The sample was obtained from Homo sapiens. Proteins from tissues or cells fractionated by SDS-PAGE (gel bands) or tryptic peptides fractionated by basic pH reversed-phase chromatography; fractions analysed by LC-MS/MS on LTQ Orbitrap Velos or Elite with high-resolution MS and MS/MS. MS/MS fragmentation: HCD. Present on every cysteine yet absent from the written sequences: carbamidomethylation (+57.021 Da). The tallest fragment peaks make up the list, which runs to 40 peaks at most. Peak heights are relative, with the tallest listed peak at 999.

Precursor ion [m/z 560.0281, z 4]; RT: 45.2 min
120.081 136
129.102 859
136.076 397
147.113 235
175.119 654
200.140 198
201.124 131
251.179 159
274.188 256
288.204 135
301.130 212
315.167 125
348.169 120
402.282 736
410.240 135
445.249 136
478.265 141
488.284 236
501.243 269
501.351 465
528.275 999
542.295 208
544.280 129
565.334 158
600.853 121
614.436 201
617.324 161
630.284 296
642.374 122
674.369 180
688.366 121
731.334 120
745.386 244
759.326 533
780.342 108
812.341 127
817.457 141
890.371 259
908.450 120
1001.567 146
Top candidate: SRQEEEMM[+15.9949]AKEEELVKVR (confidence 98%)
PTMs: oxidation on M8; Formula: C91H157N27O34S2; Monoisotopic mass: 2236.0828 Da; Error: +0.2 ppm; Explained intensity: 49%; Bonds covered: 12 of 17; Organism: Homo sapiens; Neutral mass: 2236.083 Da; Order taken from the database: S1-E4
Annotation: 175.119 [y1]; 274.188 [y2]; 402.282 [y3]; 501.351 [y4]; 251.179 [y4(2+)]; 614.436 [y5]; 1001.567 [y8]; 565.334 [y9(2+)]; 600.853 [y10(2+)]; 674.369 [y11(2+)]; 501.243 [b4]; 630.284 [b5]; 759.326 [b6]; 890.371 [b7]; 812.341 [b13(2+)]; 642.374 [y11-64(2+)]; 731.334 [a6]; 200.140 [int(AK)]